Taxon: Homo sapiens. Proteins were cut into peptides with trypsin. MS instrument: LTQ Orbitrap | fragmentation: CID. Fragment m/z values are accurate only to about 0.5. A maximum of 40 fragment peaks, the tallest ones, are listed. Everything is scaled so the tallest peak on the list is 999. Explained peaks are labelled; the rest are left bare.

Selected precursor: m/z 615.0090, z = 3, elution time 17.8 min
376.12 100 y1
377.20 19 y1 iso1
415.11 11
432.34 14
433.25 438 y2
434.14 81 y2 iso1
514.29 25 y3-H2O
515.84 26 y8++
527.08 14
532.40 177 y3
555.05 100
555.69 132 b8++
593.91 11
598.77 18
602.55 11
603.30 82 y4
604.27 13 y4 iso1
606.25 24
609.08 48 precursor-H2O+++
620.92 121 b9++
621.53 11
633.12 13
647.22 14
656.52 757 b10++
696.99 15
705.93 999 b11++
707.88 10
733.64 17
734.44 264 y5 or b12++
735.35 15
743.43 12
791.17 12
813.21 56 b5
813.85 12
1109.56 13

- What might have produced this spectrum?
  [+229.1629]-QPTEQPQAMAVGK[+229.1629]
Estimated confidence: very high

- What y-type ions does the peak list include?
  y1, y2, y3, y4 and y8.

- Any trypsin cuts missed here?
  Zero missed sites.

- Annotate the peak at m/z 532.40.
  The ion at m/z 532.40 is y3, corresponding to the last 3 residues (VGK), charge 1+.

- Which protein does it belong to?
  Unconventional myosin-IXb (MYO9B, Q13459), residues 1217 to 1229.